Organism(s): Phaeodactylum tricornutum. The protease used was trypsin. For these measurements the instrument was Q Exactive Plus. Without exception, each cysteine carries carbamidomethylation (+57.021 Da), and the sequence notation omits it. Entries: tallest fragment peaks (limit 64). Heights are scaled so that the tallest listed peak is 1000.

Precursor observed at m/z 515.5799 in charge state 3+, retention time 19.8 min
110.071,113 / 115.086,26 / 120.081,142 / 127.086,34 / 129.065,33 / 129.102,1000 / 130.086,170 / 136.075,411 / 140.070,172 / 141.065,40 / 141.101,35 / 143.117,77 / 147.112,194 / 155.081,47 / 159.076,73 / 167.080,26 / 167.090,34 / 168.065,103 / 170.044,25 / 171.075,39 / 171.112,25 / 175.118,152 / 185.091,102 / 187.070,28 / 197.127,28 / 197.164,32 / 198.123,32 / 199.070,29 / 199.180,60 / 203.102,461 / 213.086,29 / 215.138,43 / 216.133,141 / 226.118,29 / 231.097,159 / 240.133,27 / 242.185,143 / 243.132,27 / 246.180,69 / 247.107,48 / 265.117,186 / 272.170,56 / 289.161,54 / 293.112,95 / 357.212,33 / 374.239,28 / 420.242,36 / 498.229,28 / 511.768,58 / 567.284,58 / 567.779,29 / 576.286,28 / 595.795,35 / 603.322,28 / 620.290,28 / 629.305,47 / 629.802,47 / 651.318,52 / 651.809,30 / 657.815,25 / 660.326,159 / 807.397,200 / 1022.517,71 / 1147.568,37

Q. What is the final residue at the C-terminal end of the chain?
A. The residue is lysine (K).

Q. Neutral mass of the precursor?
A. In daltons, 1543.718, from (m/z − 1.00728) × 3.

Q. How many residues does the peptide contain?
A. The peptide is 13 residues long.

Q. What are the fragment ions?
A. {"120.081": "Imm-F", "129.102": "y1-H2O", "130.086": "y1-NH3", "136.075": "Imm-Y", "147.112": "y1", "203.102": "a2", "213.086": "b2-H2O", "231.097": "b2", "246.180": "y2", "357.212": "y3-NH3", "374.239": "y3", "511.768": "y9++", "567.284": "y10-H2O++", "567.779": "y10-NH3++", "576.286": "y10++", "657.815": "y11++", "660.326": "y6", "807.397": "y7", "1022.517": "y9"}

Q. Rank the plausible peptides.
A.
  TEYESKFGNDQVK | 99%